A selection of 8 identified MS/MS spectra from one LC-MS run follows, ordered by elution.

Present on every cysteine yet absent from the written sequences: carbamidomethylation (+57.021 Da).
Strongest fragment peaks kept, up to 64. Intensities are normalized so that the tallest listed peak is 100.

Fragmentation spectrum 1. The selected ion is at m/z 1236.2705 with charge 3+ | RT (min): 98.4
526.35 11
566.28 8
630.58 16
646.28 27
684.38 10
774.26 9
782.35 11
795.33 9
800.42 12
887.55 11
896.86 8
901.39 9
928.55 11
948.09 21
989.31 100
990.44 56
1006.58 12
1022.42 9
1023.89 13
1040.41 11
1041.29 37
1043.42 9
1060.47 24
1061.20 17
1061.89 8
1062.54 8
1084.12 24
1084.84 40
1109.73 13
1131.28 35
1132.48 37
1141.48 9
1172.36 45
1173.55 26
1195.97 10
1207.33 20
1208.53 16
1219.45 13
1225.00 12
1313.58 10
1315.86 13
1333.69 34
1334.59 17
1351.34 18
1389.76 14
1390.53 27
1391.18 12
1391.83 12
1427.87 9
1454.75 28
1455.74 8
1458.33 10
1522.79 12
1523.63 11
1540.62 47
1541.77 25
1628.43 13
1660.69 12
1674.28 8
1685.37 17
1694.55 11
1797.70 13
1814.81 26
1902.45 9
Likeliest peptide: TQLAESGIQLGQSNISGESFSGQQQAASQQQQSQR
Conf.: 0.90
Assigned peaks:
526.35 11 ?
566.28 8 y10(2+)
630.58 16 ?
646.28 27 y5
684.38 10 ?
774.26 9 y6
782.35 11 b8-18
795.33 9 ?
800.42 12 b8
887.55 11 ?
896.86 8 ?
901.39 9 ?
928.55 11 ?
948.09 21 ?
989.31 100 y8
990.44 56 y8 13C
1006.58 12 ?
1022.42 9 ?
1023.89 13 ?
1040.41 11 y19(2+)
1041.29 37 b10
1043.42 9 y9-17
1060.47 24 y9
1061.20 17 ?
1061.89 8 ?
1062.54 8 ?
1084.12 24 y20(2+)
1084.84 40 ?
1109.73 13 ?
1131.28 35 y10
1132.48 37 ?
1141.48 9 ?
1172.36 45 ?
1173.55 26 ?
1195.97 10 ?
1207.33 20 ?
1208.53 16 ?
1219.45 13 ?
1225.00 12 ?
1313.58 10 b13
1315.86 13 ?
1333.69 34 y25(2+)
1334.59 17 ?
1351.34 18 ?
1389.76 14 ?
1390.53 27 y26(2+)
1391.18 12 ?
1391.83 12 ?
1427.87 9 ?
1454.75 28 ?
1455.74 8 ?
1458.33 10 b29-18(2+)
1522.79 12 ?
1523.63 11 ?
1540.62 47 b15
1541.77 25 b15 13C
1628.43 13 ?
1660.69 12 ?
1674.28 8 ?
1685.37 17 ?
1694.55 11 ?
1797.70 13 ?
1814.81 26 ?
1902.45 9 ?

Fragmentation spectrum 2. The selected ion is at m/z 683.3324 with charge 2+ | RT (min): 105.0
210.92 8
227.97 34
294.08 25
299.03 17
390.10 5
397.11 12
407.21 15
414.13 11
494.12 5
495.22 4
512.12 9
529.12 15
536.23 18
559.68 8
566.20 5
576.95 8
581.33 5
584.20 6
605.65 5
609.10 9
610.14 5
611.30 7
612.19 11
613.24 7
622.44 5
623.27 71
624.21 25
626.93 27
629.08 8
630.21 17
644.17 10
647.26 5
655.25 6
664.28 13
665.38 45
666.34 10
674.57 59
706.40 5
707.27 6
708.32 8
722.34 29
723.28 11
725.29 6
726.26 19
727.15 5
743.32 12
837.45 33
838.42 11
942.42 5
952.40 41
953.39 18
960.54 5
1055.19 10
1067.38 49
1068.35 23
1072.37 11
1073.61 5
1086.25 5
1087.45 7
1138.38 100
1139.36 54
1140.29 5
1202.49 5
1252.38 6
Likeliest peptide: LNADDDVSEIFK
Conf.: 0.99
Assigned peaks:
210.92 8 b2-17
227.97 34 b2
294.08 25 y2
299.03 17 b3
390.10 5 y3-17
397.11 12 b4-17
407.21 15 y3
414.13 11 b4
494.12 5 ?
495.22 4 ?
512.12 9 b5-17
529.12 15 b5
536.23 18 y4
559.68 8 ?
566.20 5 ?
576.95 8 ?
581.33 5 ?
584.20 6 ?
605.65 5 ?
609.10 9 ?
610.14 5 ?
611.30 7 ?
612.19 11 ?
613.24 7 ?
622.44 5 ?
623.27 71 y5
624.21 25 y5 13C
626.93 27 y11(2+)
629.08 8 ?
630.21 17 ?
644.17 10 b6
647.26 5 ?
655.25 6 ?
664.28 13 ?
665.38 45 ?
666.34 10 ?
674.57 59 parent-18(2+)
706.40 5 ?
707.27 6 ?
708.32 8 ?
722.34 29 y6
723.28 11 y6 13C
725.29 6 b7-18
726.26 19 b7-17
727.15 5 b7-17 13C
743.32 12 b7
837.45 33 y7
838.42 11 y7 13C
942.42 5 b9-17
952.40 41 y8
953.39 18 y8 13C
960.54 5 ?
1055.19 10 ?
1067.38 49 y9
1068.35 23 y9 13C
1072.37 11 b10
1073.61 5 ?
1086.25 5 ?
1087.45 7 ?
1138.38 100 y10
1139.36 54 y10 13C
1140.29 5 ?
1202.49 5 b11-17
1252.38 6 y11

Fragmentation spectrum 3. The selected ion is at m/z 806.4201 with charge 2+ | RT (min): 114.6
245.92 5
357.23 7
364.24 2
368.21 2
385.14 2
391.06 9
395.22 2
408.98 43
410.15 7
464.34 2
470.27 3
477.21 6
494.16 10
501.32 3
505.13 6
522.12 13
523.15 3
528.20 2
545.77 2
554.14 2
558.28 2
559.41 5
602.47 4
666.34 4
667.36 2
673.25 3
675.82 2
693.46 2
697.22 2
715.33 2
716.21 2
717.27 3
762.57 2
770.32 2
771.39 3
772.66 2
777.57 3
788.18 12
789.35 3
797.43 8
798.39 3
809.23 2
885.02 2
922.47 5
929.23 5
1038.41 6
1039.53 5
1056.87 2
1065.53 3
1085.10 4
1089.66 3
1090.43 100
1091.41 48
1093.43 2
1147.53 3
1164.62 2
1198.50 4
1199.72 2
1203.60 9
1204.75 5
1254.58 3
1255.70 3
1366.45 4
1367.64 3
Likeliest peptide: MNYLPANAAFASTLK
Conf.: 0.99
Assigned peaks:
245.92 5 b2
357.23 7 ?
364.24 2 ?
368.21 2 ?
385.14 2 ?
391.06 9 b3-18
395.22 2 ?
408.98 43 b3
410.15 7 b3 13C
464.34 2 ?
470.27 3 ?
477.21 6 ?
494.16 10 a4
501.32 3 y5-18
505.13 6 b4-17
522.12 13 b4
523.15 3 b4 13C
528.20 2 ?
545.77 2 y11(2+)
554.14 2 ?
558.28 2 ?
559.41 5 ?
602.47 4 ?
666.34 4 y6
667.36 2 ?
673.25 3 b6-17
675.82 2 ?
693.46 2 ?
697.22 2 ?
715.33 2 ?
716.21 2 ?
717.27 3 ?
762.57 2 ?
770.32 2 ?
771.39 3 ?
772.66 2 ?
777.57 3 ?
788.18 12 ?
789.35 3 ?
797.43 8 parent-18(2+)
798.39 3 ?
809.23 2 ?
885.02 2 ?
922.47 5 y9
929.23 5 b9-17
1038.41 6 ?
1039.53 5 ?
1056.87 2 ?
1065.53 3 ?
1085.10 4 ?
1089.66 3 ?
1090.43 100 y11
1091.41 48 y11 13C
1093.43 2 b10
1147.53 3 b11-17
1164.62 2 ?
1198.50 4 ?
1199.72 2 ?
1203.60 9 y12
1204.75 5 y12 13C
1254.58 3 ?
1255.70 3 ?
1366.45 4 ?
1367.64 3 ?

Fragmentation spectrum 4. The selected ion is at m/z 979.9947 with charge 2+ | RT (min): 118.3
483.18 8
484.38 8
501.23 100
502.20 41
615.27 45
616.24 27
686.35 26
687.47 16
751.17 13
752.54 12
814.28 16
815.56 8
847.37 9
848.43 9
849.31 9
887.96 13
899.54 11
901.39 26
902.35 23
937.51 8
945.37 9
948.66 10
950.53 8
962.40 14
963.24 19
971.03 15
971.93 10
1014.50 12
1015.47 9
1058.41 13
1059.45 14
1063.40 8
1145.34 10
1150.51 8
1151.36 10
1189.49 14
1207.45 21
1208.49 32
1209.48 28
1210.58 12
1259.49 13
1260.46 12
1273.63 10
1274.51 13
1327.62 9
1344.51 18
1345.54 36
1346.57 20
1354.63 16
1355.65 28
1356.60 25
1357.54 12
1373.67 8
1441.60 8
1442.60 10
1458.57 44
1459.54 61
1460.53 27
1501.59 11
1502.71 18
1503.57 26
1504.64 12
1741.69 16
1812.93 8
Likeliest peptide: AASEEVINMLSQANPQTR
Conf.: 0.90
Assigned peaks:
483.18 8 y4-18
484.38 8 ?
501.23 100 y4
502.20 41 y4 13C
615.27 45 y5
616.24 27 ?
686.35 26 y6
687.47 16 ?
751.17 13 ?
752.54 12 ?
814.28 16 b8 or y7
815.56 8 ?
847.37 9 ?
848.43 9 ?
849.31 9 ?
887.96 13 ?
899.54 11 ?
901.39 26 y8
902.35 23 ?
937.51 8 ?
945.37 9 b9
948.66 10 ?
950.53 8 ?
962.40 14 ?
963.24 19 ?
971.03 15 parent-18(2+)
971.93 10 ?
1014.50 12 y9
1015.47 9 y9 13C
1058.41 13 b10
1059.45 14 ?
1063.40 8 ?
1145.34 10 b11 or y10
1150.51 8 ?
1151.36 10 ?
1189.49 14 ?
1207.45 21 ?
1208.49 32 ?
1209.48 28 ?
1210.58 12 ?
1259.49 13 y11
1260.46 12 y11 13C
1273.63 10 b12
1274.51 13 ?
1327.62 9 b13-17
1344.51 18 b13
1345.54 36 ?
1346.57 20 ?
1354.63 16 y12-18
1355.65 28 ?
1356.60 25 ?
1357.54 12 ?
1373.67 8 ?
1441.60 8 b14-17
1442.60 10 ?
1458.57 44 b14
1459.54 61 ?
1460.53 27 ?
1501.59 11 ?
1502.71 18 ?
1503.57 26 ?
1504.64 12 ?
1741.69 16 ?
1812.93 8 ?

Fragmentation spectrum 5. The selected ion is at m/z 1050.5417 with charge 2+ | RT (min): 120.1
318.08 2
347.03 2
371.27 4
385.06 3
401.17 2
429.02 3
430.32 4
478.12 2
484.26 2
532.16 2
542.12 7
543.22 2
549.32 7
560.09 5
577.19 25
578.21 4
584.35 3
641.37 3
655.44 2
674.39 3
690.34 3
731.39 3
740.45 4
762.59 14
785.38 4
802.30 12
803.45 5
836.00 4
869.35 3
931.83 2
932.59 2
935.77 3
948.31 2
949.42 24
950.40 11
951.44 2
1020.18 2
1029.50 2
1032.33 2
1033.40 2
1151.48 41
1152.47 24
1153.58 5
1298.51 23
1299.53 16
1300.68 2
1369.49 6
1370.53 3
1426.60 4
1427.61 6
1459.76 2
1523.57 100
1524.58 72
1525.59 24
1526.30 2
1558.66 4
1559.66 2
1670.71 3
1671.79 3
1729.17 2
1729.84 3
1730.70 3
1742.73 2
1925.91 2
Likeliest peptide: VMQAFPGAFPNAEVVGNPVR
Conf.: 0.99
Assigned peaks:
318.08 2 ?
347.03 2 ?
371.27 4 y3
385.06 3 ?
401.17 2 ?
429.02 3 ?
430.32 4 b4
478.12 2 ?
484.26 2 ?
532.16 2 ?
542.12 7 y5
543.22 2 y5 13C
549.32 7 a5
560.09 5 b5-17
577.19 25 b5
578.21 4 b5 13C
584.35 3 ?
641.37 3 y6
655.44 2 ?
674.39 3 b6
690.34 3 ?
731.39 3 b7
740.45 4 y7
762.59 14 y15(2+)
785.38 4 b8-17
802.30 12 b8
803.45 5 b8 13C
836.00 4 y16(2+)
869.35 3 y8
931.83 2 ?
932.59 2 ?
935.77 3 ?
948.31 2 ?
949.42 24 b9
950.40 11 b9 13C
951.44 2 ?
1020.18 2 ?
1029.50 2 b10-17
1032.33 2 ?
1033.40 2 ?
1151.48 41 y11
1152.47 24 y11 13C
1153.58 5 ?
1298.51 23 y12
1299.53 16 y12 13C
1300.68 2 ?
1369.49 6 y13
1370.53 3 y13 13C
1426.60 4 y14
1427.61 6 ?
1459.76 2 b14
1523.57 100 y15
1524.58 72 y15 13C
1525.59 24 ?
1526.30 2 ?
1558.66 4 b15
1559.66 2 b15 13C
1670.71 3 y16
1671.79 3 y16 13C
1729.17 2 ?
1729.84 3 b17
1730.70 3 b17 13C
1742.73 2 ?
1925.91 2 b19

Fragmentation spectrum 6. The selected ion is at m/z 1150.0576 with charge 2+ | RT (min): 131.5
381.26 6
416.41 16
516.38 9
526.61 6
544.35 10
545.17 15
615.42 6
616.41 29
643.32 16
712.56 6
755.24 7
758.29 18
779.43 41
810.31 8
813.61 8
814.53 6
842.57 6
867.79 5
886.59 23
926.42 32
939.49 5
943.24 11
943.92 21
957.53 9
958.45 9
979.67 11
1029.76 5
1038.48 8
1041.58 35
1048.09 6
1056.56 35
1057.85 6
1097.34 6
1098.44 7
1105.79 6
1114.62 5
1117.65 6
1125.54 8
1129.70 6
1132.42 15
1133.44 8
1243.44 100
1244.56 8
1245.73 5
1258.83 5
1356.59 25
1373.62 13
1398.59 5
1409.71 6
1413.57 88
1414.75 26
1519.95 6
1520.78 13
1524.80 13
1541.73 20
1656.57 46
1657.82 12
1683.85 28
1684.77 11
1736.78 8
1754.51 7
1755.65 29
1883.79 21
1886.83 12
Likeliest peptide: VAEIMVDQGLSDDFYAEQLR
Conf.: 0.99
Assigned peaks:
381.26 6 ?
416.41 16 y3
516.38 9 a5
526.61 6 ?
544.35 10 b5
545.17 15 y4
615.42 6 a6
616.41 29 y5
643.32 16 b6
712.56 6 ?
755.24 7 ?
758.29 18 b7
779.43 41 y6
810.31 8 ?
813.61 8 ?
814.53 6 ?
842.57 6 ?
867.79 5 ?
886.59 23 b8
926.42 32 y7
939.49 5 ?
943.24 11 b9
943.92 21 y16(2+)
957.53 9 ?
958.45 9 ?
979.67 11 ?
1029.76 5 ?
1038.48 8 b10-18
1041.58 35 y8
1048.09 6 ?
1056.56 35 b10
1057.85 6 ?
1097.34 6 ?
1098.44 7 ?
1105.79 6 ?
1114.62 5 ?
1117.65 6 ?
1125.54 8 b11-18
1129.70 6 ?
1132.42 15 ?
1133.44 8 ?
1243.44 100 y10
1244.56 8 y10 13C
1245.73 5 ?
1258.83 5 b12
1356.59 25 y11
1373.62 13 b13
1398.59 5 ?
1409.71 6 ?
1413.57 88 y12
1414.75 26 y12 13C
1519.95 6 ?
1520.78 13 b14
1524.80 13 y13-17
1541.73 20 y13
1656.57 46 y14
1657.82 12 ?
1683.85 28 b15
1684.77 11 b15 13C
1736.78 8 b16-18
1754.51 7 ?
1755.65 29 y15
1883.79 21 b17
1886.83 12 y16

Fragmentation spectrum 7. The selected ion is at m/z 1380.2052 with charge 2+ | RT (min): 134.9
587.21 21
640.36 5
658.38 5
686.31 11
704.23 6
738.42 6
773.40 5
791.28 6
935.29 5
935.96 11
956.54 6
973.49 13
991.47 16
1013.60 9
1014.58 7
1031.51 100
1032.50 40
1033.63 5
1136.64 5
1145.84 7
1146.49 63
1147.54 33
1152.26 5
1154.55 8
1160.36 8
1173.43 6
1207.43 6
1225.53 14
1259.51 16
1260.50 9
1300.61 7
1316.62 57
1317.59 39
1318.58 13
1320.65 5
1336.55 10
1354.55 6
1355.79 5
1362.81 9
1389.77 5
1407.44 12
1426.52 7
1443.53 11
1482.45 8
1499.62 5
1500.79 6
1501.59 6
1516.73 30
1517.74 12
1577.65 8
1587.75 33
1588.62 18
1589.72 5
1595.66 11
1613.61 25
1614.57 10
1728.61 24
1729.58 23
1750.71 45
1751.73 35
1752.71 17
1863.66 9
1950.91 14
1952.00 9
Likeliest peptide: TTTTAM[+15.9949]VSSIYAEAGLDPTFVNGGLVK
Conf.: 0.90
Assigned peaks:
587.21 21 y6
640.36 5 ?
658.38 5 ?
686.31 11 y7
704.23 6 b7-18
738.42 6 ?
773.40 5 ?
791.28 6 b8-18
935.29 5 ?
935.96 11 ?
956.54 6 ?
973.49 13 ?
991.47 16 b10-18
1013.60 9 ?
1014.58 7 ?
1031.51 100 y10
1032.50 40 y10 13C
1033.63 5 ?
1136.64 5 ?
1145.84 7 ?
1146.49 63 y11
1147.54 33 y11 13C
1152.26 5 ?
1154.55 8 b11-18
1160.36 8 ?
1173.43 6 ?
1207.43 6 ?
1225.53 14 b12-18
1259.51 16 y12
1260.50 9 y12 13C
1300.61 7 ?
1316.62 57 y13
1317.59 39 y13 13C
1318.58 13 ?
1320.65 5 y26-18(2+)
1336.55 10 ?
1354.55 6 b13-18
1355.79 5 ?
1362.81 9 ?
1389.77 5 ?
1407.44 12 ?
1426.52 7 b14-17
1443.53 11 b14
1482.45 8 ?
1499.62 5 y15-17
1500.79 6 ?
1501.59 6 ?
1516.73 30 y15
1517.74 12 y15 13C
1577.65 8 ?
1587.75 33 y16
1588.62 18 y16 13C
1589.72 5 ?
1595.66 11 b16-18
1613.61 25 b16
1614.57 10 b16 13C
1728.61 24 b17
1729.58 23 b17 13C
1750.71 45 y17
1751.73 35 y17 13C
1752.71 17 ?
1863.66 9 ?
1950.91 14 y19
1952.00 9 y19 13C

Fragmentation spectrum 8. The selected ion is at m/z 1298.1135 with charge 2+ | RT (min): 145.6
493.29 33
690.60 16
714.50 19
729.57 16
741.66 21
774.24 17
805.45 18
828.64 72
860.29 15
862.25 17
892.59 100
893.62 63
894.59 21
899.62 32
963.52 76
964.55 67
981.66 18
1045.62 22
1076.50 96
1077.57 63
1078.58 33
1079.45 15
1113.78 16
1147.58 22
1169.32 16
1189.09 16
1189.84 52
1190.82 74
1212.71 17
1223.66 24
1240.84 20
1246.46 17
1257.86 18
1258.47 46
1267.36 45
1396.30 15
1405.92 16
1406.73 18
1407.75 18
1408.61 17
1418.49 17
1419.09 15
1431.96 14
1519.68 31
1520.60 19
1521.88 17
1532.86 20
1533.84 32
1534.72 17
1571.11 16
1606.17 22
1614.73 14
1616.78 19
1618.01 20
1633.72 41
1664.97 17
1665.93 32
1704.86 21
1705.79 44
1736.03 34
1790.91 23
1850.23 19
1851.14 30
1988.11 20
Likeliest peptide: AEAVCSQDAMDDIILASDVVM[+15.9949]VAR
Conf.: 0.90
Assigned peaks:
493.29 33 ?
690.60 16 y6
714.50 19 ?
729.57 16 ?
741.66 21 ?
774.24 17 ?
805.45 18 y7
828.64 72 ?
860.29 15 ?
862.25 17 ?
892.59 100 y8
893.62 63 y8 13C
894.59 21 ?
899.62 32 ?
963.52 76 y9
964.55 67 ?
981.66 18 ?
1045.62 22 b10-18
1076.50 96 y10
1077.57 63 y10 13C
1078.58 33 ?
1079.45 15 ?
1113.78 16 ?
1147.58 22 ?
1169.32 16 ?
1189.09 16 ?
1189.84 52 y11
1190.82 74 ?
1212.71 17 ?
1223.66 24 ?
1240.84 20 ?
1246.46 17 ?
1257.86 18 ?
1258.47 46 ?
1267.36 45 ?
1396.30 15 ?
1405.92 16 ?
1406.73 18 b13
1407.75 18 b13 13C
1408.61 17 ?
1418.49 17 ?
1419.09 15 ?
1431.96 14 ?
1519.68 31 b14
1520.60 19 b14 13C
1521.88 17 ?
1532.86 20 y14
1533.84 32 ?
1534.72 17 ?
1571.11 16 ?
1606.17 22 ?
1614.73 14 b15-18
1616.78 19 ?
1618.01 20 ?
1633.72 41 ?
1664.97 17 ?
1665.93 32 ?
1704.86 21 ?
1705.79 44 ?
1736.03 34 ?
1790.91 23 b17
1850.23 19 ?
1851.14 30 ?
1988.11 20 ?

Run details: The specimen is from Escherichia coli. The study compares the proteome of Escherichia coli in exponential growth in LB with cells that were suddenly shifted to carbon-free M9 salts for 4 hours. Each condition has two biological replicates, analysed label-free. Conditions of this sample: material: cells. The digest was prepared with trypsin. The fragmentation method was CID, and the measurements were made on LTQ Orbitrap Elite. Low-resolution MS/MS; allow 0.5 m/z on fragment masses.